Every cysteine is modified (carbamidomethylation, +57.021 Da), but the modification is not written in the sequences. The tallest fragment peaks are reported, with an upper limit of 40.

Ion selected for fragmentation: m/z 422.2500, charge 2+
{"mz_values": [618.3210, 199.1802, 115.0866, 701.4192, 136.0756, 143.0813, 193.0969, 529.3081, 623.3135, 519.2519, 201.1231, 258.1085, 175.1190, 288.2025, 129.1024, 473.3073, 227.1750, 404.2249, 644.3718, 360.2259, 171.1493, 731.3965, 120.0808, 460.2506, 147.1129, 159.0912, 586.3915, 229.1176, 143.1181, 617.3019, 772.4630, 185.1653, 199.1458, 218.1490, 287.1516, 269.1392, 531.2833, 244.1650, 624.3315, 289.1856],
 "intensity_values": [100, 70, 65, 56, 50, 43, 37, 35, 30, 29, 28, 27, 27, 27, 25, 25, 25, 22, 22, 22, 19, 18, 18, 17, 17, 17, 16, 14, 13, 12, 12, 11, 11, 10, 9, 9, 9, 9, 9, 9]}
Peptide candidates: {"AADLIAAAK": "99%"}
Molecular formula: C37H66N10O12; Explained intensity: 34%; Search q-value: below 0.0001; Protein match: Acetolactate synthase (budB, Q1M4I8); Taxon: Rhizobium johnstonii; Neutral mass: 842.485 Da; Order not fixed by the main ion series: none
Fragment ions: 115.0866 (a2); 701.4192 (y7); 143.0813 (b2); 201.1231 (y2-NH3); 258.1085 (b3); 129.1024 (y1-H2O); 473.3073 (y5); 360.2259 (y4); 147.1129 (y1); 586.3915 (y6); 772.4630 (y8); 218.1490 (y2); 289.1856 (y3)

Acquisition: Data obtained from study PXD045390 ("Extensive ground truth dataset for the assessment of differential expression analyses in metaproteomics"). The protease used was trypsin. Note that the data were acquired on Orbitrap Exploris 480 with HCD fragmentation.